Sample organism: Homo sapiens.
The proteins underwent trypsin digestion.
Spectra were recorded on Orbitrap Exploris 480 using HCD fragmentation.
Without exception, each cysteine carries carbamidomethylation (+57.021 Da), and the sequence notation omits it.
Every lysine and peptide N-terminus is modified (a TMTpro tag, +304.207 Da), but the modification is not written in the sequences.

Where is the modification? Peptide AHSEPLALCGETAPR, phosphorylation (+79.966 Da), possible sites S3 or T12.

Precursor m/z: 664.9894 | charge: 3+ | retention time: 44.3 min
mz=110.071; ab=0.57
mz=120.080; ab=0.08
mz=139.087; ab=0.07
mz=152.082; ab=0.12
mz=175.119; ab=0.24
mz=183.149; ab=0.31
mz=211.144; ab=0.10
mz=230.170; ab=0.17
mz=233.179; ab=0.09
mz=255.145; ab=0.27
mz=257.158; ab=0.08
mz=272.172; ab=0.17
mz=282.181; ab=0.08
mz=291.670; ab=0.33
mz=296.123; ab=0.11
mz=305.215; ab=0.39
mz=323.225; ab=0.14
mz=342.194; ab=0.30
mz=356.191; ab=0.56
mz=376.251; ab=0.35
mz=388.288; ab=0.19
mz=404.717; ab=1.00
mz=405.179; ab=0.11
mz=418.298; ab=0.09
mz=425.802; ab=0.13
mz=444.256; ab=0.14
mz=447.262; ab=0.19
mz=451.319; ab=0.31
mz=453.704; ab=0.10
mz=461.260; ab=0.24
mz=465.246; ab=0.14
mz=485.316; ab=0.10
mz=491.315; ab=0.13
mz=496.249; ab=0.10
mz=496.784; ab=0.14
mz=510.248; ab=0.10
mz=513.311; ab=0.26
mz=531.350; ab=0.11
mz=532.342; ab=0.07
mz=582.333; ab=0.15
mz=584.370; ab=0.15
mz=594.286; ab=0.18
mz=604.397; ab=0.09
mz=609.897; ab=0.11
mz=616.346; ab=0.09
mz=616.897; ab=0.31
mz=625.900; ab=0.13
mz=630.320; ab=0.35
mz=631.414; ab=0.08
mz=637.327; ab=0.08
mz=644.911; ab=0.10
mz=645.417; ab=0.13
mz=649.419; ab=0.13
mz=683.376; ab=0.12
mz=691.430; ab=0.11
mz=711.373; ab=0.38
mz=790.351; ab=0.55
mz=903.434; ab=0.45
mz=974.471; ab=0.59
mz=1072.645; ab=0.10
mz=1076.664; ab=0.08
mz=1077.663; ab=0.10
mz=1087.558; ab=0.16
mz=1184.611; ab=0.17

Ion evidence (y7 at 790.351, y8 at 903.434 and y9 at 974.471) fits S3, not T12. Answer: S3 (AHS(+79.97)EPLALCGETAPR).

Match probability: 0.99
Labelled peaks: 110.071 imm. H; 175.119 y1; 183.149 internal PL-28; 211.144 internal PL; 255.145 y2-17; 257.158 b2^2; 272.172 y2; 282.181 internal PLA; 291.670 b3-98^2; 305.215 whole tag; 356.191 b4-98^2; 376.251 b1; 404.717 b5-98^2; 405.179 b4^2; 444.256 y4; 453.704 b5^2; 461.260 b6-98^2; 485.316 a2; 510.248 b6^2; 513.311 b2; 582.333 b3-98; 630.320 y6; 711.373 b4-98; 790.351 y7; 903.434 y8; 974.471 y9; 1087.558 y10; 1184.611 y11